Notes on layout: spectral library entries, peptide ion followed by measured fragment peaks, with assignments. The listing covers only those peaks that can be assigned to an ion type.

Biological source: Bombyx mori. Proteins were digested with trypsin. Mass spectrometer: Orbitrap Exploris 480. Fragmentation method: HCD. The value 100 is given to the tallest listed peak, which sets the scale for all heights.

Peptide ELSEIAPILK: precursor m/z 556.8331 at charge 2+
129.102	36	y1-H2O+
130.087	19	y1-NH3+
147.113	40	y1+
215.139	100	a2+
225.123	18	b2-H2O+
243.133	17	b2+
260.197	26	y2+
282.183	11	int(IAP)
312.155	22	b3-H2O+
324.228	10	int(PIL)
330.166	12	b3+
395.266	11	int(IAPI)
470.334	63	y4+
541.371	41	y5+
654.456	33	y6+
783.498	12	y7+
870.535	40	y8+
How sure: 99%

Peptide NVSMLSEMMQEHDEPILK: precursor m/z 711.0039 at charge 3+
183.149	4	int(PI-CO)
186.124	100	a2+
191.085	11	int(SM-CO)
197.093	3	b2-NH3+
201.124	2	int(LS)
211.145	3	int(PI)
214.119	30	b2+
217.080	5	int(SE)
219.080	16	int(SM)
260.197	15	y2+
283.140	13	b3-H2O+
301.151	6	b3+
312.156	3	int(LSE-H2O)
330.165	3	int(LSE)
332.164	6	int(SML)
348.123	4	int(SEM)
414.181	3	b4-H2O+
419.199	2	int(SMLS)
470.334	15	y4+
581.369	3	y5-H2O+
599.377	5	y5+
620.303	2	y10++
685.822	3	y11++
714.402	5	y6+
793.866	7	y13++
850.402	4	y14++
851.463	9	y7+
959.435	4	y16++
980.510	8	y8+
1091.538	3	y9-NH3+
1108.548	12	y9+
1239.608	9	y10+
1370.654	6	y11+
1499.706	2	y12+
1586.713	5	y13+
How sure: 99%

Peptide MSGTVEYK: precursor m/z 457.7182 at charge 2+
102.055	13	Imm-E
104.053	100	Imm-M
129.102	36	y1-H2O+
130.086	20	y1-NH3+
136.076	38	Imm-Y
147.113	34	y1+
159.077	7	int(GT)
183.113	13	int(TV-H2O)
191.085	27	a2+
201.124	7	int(TV)
211.108	4	int(VE-H2O)
219.080	11	b2+
228.098	5	int(SGT-H2O)
229.119	6	int(VE)
240.135	6	int(GTV-H2O)
246.108	6	int(SGT)
258.146	4	int(GTV)
292.166	3	y2-H2O+
310.177	39	y2+
387.189	5	int(GTVE)
421.208	15	y3-H2O+
439.220	12	y3+
538.291	6	y4+
639.337	4	y5+
696.358	21	y6+
765.374	6	y7-H2O+
783.388	45	y7+
How sure: 99%

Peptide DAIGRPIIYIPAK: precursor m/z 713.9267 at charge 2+
159.077	5	a2+
169.098	20	int(PA)
171.113	4	int(IG)
183.150	14	int(PI-CO)
187.071	5	b2+
200.140	6	y2-H2O+
201.124	7	y2-NH3+
211.145	11	int(PI)
218.150	17	y2+
297.193	5	y3-H2O+
315.203	100	y3+
428.289	6	y4+
500.283	4	b9++
513.283	7	b5+
723.411	7	b7+
836.504	23	b8+
971.577	11	a9+
999.567	53	b9+
1084.656	66	a10+
1112.649	66	b10+
1252.752	4	a12+
1280.752	7	b12+
How sure: 99%